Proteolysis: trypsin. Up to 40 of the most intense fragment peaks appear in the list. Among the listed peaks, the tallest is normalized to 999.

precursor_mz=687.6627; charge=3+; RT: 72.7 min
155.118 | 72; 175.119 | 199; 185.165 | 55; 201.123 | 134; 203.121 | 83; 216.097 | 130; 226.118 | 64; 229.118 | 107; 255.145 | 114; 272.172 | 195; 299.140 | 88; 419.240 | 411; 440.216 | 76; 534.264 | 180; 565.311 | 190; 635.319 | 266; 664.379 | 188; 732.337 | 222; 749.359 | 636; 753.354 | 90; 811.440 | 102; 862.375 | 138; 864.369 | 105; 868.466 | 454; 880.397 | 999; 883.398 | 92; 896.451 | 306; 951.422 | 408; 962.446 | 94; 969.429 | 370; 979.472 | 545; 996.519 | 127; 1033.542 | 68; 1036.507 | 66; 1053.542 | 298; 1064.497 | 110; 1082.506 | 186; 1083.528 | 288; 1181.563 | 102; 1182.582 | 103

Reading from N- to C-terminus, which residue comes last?
Arginine, R.

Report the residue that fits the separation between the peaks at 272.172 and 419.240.
They sit 147.068 apart, and that matches phenylalanine (F) (residue mass 147.068).

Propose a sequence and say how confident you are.
KENFSFESIVMNTDFPR
Match probability: 0.99

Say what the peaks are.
{"y7": 880.397, "y6": 749.359, "y8": 979.472, "y3": 419.240, "b8-H2O": 951.422, "b8": 969.429, "y5": 635.319, "y6-NH3": 732.337, "y1": 175.119, "y2": 272.172, "b9": 1082.506, "y4": 534.264, "y7-H2O": 862.375, "int. SI": 201.123, "int. NT": 216.097, "y2-NH3": 255.145, "b9-H2O": 1064.497, "y8-NH3": 962.446, "b6": 753.354}

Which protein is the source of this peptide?
Amidase domain-containing protein (SMACR_00502, A0A8S9A442), residues 362 to 378.